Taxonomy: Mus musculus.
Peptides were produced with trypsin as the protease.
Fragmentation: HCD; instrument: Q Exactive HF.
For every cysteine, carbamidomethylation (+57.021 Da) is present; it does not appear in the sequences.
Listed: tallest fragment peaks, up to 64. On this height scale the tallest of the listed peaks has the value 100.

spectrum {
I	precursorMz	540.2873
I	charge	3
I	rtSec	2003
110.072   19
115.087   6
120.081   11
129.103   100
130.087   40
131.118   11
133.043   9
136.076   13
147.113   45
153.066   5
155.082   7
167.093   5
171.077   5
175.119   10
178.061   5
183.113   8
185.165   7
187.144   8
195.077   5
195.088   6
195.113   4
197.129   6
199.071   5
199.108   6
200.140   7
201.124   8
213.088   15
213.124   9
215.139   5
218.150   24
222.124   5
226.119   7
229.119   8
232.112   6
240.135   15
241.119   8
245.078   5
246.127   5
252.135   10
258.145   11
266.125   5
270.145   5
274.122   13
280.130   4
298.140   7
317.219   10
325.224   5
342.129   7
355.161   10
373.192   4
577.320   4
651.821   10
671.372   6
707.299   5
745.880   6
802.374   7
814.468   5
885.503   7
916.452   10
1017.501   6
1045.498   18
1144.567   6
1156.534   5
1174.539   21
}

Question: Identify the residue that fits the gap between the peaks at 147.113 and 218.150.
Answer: The residue matching the gap of 71.037 is alanine (A), residue mass 71.037.

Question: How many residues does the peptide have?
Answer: It contains 13 residues.

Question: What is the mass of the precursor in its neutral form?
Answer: With 1.00728 as the proton mass, (m/z − 1.00728) × 3 = 1617.840 Da.

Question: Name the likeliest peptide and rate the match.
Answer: KEEYERLPQEVAK, high

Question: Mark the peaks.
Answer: 129.103 (y_1-18); 130.087 (y_1-17); 136.076 (imm. Y); 147.113 (y_1); 200.140 (y_2-18); 201.124 (y_2-17); 218.150 (y_2); 240.135 (b_2-18); 241.119 (b_2-17); 258.145 (b_2); 317.219 (y_3); 355.161 (internal PQE); 651.821 (b_10^2); 671.372 (y_6); 745.880 (y_12^2)

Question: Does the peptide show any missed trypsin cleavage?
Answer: Missed sites: 2, after K1 and R6.

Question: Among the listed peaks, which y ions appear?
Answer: y1, y2, y3, y6 and y12.